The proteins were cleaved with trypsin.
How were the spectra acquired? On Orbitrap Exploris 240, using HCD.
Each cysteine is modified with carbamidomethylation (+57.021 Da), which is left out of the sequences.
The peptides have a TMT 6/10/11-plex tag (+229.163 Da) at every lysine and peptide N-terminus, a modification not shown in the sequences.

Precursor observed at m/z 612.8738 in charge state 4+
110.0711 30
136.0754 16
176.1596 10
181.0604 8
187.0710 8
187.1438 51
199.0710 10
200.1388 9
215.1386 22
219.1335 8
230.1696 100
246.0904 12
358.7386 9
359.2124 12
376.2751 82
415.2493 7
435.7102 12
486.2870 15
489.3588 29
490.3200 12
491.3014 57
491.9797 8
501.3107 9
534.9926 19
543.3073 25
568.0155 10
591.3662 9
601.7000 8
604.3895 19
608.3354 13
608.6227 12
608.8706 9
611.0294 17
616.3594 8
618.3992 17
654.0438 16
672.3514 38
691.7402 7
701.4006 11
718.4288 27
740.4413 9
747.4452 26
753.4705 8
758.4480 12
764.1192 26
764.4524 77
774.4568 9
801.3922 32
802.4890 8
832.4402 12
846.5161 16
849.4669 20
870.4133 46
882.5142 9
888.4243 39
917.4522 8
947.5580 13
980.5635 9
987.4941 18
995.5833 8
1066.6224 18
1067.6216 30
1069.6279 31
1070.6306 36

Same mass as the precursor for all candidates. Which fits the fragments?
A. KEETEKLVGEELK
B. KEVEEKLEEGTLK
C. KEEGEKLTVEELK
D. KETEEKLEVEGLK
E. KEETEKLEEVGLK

Final answer: C, KEEGEKLTVEELK. Counting the matched b and y ions gives 11 for A, 6 for B, 15 for C, 6 for D and 7 for E.

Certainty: secure
Assigned peaks:
tag ion 230.1696
b2^2 358.7386
y1 376.2751
y5-NH3^2 415.2493
y2 489.3588
b7^3 501.3107
b8^3 534.9926
b9^3 568.0155
b10^3 611.0294
y3 618.3992
b11^3 654.0438
b12^3 691.7402
y4 747.4452
y10^2 802.4890
y5 846.5161
y6 947.5580
b11^2 980.5635
Likely also present: ANAGEESVMNLDK [z=3] - b3 486.2870, y2 491.3014, b4 543.3073, y3 604.3895, b5 672.3514, y4 718.4288, b6 801.3922, y5 849.4669, b7 888.4243, b8 987.4941